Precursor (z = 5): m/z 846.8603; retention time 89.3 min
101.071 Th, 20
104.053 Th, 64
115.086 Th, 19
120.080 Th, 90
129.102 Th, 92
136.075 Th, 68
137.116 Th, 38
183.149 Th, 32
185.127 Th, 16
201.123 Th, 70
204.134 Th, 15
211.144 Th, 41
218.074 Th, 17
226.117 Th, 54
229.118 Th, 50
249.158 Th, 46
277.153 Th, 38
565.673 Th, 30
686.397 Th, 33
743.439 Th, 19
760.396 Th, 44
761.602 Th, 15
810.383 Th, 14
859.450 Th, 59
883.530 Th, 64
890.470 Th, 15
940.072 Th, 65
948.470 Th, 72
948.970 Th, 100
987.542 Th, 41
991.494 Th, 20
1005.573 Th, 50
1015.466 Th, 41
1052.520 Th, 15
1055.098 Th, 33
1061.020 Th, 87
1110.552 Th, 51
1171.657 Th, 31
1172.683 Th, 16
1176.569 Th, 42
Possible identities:
1. LYIDSYEKDVAKINQDPQVMLAPLISIALKVSQLQER isolated at M+1	probable
Modifications: none | Chemical formula: C190H314N48O58S | Calculated monoisotopic mass: 4228.2817 Da | Matched intensity: 72% | Cleavages seen: 12 of 36 | From protein: Phosphoglucomutase-1 (PGM1, P36871) | Organism: Homo sapiens | Residues the ladder does not order: L1-Y2, I3-D16, P17-Q18, P23-I25, S26-I27, A28-L29, S32-R37
Identified fragments:
101.071 Th, 20 <Q immonium>
104.053 Th, 64 <M immonium>
115.086 Th, 19 <unassigned>
120.080 Th, 90 <unassigned>
129.102 Th, 92 <unassigned>
136.075 Th, 68 <Y immonium>
137.116 Th, 38 <unassigned>
183.149 Th, 32 <int. PL-CO>
185.127 Th, 16 <int. LA>
201.123 Th, 70 <int. IS>
204.134 Th, 15 <unassigned>
211.144 Th, 41 <int. PL>
218.074 Th, 17 <unassigned>
226.117 Th, 54 <int. PQ>
229.118 Th, 50 <int. ID>
249.158 Th, 46 <a2>
277.153 Th, 38 <b2>
565.673 Th, 30 <y15+++>
686.397 Th, 33 <y12++>
743.439 Th, 19 <unassigned>
760.396 Th, 44 <y6>
761.602 Th, 15 <unassigned>
810.383 Th, 14 <unassigned>
859.450 Th, 59 <y7>
883.530 Th, 64 <y16++>
890.470 Th, 15 <unassigned>
940.072 Th, 65 <y17++>
948.470 Th, 72 <b16++>
948.970 Th, 100 <b16++ M+1>
987.542 Th, 41 <y8>
991.494 Th, 20 <unassigned>
1005.573 Th, 50 <y18++>
1015.466 Th, 41 <unassigned>
1052.520 Th, 15 <b18-NH3++>
1055.098 Th, 33 <unassigned>
1061.020 Th, 87 <b18++>
1110.552 Th, 51 <b19++>
1171.657 Th, 31 <y10>
1172.683 Th, 16 <unassigned>
1176.569 Th, 42 <unassigned>

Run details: The biological material was derived from Homo sapiens. SILAC-labelled cell lysates mixed, limited proteolysis with proteinase K followed by trypsin (double digestion) or trypsin only (single digestion); bottom-up LC-MS/MS on a Q Exactive, three technical injections per biological replicate. Sample details: material: cell lysate; method: SILAC, Q Exactive; silac pair: MCF-10A vs MCF-7. Digest: trypsin. MS2 fragmentation method: HCD.